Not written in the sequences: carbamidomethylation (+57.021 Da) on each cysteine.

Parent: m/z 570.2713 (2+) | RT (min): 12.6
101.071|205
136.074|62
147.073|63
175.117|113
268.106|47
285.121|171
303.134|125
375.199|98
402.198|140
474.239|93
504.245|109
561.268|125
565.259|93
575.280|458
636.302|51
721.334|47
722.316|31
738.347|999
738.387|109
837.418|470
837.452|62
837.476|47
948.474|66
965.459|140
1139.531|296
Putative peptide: SSQVYAEAER [confident, 99%]
Chemical formula: C47H74N14O19; Calculated mass: 1138.5255 Da; Backbone bonds with an ion: 7 of 9; Observed mass: 1138.528 Da; Order not shown by the fragments: A8-E9
Interpreted peaks:
imm Q 101.071
imm Y 136.074
y1+ 175.117
b3-H2O+ 285.121
b3+ 303.134
y3+ 375.199
b4+ 402.198
y8-H2O++ 474.239
y4+ 504.245
prec-H2O++ 561.268
b5+ 565.259
y5+ 575.280
b6+ 636.302
y6+ 738.347
y7+ 837.418
y8+ 965.459
prec+ 1139.531

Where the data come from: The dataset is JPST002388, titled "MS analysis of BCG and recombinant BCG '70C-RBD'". The sample: organism: Mycobacterium bovis BCG; medium: Sauton medium; extract: SDS-PAGE gel band, in-gel trypsin digest. The proteins were cleaved with trypsin. For these measurements the instrument was TripleTOF 5600.